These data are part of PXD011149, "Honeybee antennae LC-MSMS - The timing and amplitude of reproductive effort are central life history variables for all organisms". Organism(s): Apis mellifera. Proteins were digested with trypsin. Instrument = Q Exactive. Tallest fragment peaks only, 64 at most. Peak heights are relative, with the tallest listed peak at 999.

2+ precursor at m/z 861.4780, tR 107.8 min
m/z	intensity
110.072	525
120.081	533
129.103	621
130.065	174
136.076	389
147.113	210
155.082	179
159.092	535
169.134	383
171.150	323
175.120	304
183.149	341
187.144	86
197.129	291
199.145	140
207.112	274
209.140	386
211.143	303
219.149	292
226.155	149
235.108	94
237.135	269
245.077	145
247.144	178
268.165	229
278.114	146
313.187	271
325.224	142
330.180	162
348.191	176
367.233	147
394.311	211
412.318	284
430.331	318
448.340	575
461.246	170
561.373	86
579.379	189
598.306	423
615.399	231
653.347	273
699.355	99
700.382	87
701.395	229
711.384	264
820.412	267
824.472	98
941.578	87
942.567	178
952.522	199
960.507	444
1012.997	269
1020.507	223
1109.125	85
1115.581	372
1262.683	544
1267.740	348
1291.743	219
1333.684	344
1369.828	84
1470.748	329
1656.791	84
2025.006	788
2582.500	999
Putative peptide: VFTLDELQFIANLAK
Confidence in the match: toss-up
Measured neutral mass: 1720.941 Da
What each peak is: 147.11 y1 +K, 247.14 b2 +VF, 348.19 b3 +T, 129.10 y1-H2O, 330.18 b3-H2O, 219.15 a2, 120.08 imm(F)
Likely also present: VVNYTTGPIVWGEPGTNGQHAFYQLLHQGTR [z=4] - 175.12 y1, 199.15 b2, 313.19 b3, 461.25 y4, 598.31 y5, 711.38 y6, 824.47 y7, 2025.01 y18